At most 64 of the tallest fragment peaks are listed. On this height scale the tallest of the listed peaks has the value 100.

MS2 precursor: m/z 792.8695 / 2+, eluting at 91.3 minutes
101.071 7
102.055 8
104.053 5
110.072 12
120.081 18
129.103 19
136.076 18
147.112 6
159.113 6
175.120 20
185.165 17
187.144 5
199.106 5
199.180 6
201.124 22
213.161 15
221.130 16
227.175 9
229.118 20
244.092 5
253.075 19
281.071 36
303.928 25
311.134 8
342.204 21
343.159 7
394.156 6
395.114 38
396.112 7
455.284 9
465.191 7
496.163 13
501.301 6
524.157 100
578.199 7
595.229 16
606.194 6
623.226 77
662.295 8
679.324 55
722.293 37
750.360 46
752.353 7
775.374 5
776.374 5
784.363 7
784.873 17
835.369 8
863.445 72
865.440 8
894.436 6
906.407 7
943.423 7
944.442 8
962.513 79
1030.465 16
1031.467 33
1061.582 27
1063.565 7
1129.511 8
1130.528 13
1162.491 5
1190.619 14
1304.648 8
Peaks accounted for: 175.120 -> y1 | 679.324 -> y5 | 750.360 -> y6 | 863.445 -> y7 | 962.513 -> y8 | 1061.582 -> y9 | 1190.619 -> y10 | 281.071 -> b2 | 395.114 -> b3 | 524.157 -> b4 | 623.226 -> b5 | 722.293 -> b6 | 835.369 -> b7 | 906.407 -> b8 | 662.295 -> y5-NH3 | 606.194 -> b5-NH3 | 253.075 -> a2 | 496.163 -> a4 | 595.229 -> a5 | 784.363 -> parent-NH3^2+ | 185.165 -> int VL-CO | 201.124 -> int EV-CO | 213.161 -> int VL | 229.118 -> int EV | 244.092 -> int NE | 343.159 -> int NEV | 102.055 -> imm. E | 104.053 -> imm. M | 110.072 -> imm. H | 120.081 -> imm. F
Interpretation: C[Pyro-carbamidomethyl]HNEVVLAPMFER
Probability correct: 0.75
Also possible: something unlisted (0.25)

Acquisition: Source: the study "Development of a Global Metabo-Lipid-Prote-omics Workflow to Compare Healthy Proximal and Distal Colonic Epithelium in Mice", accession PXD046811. Taxon: Mus musculus. Recorded for this sample: genotype: wild type; health: healthy. Protease used: trypsin. Instrument: Q Exactive HF-X; fragmentation: HCD.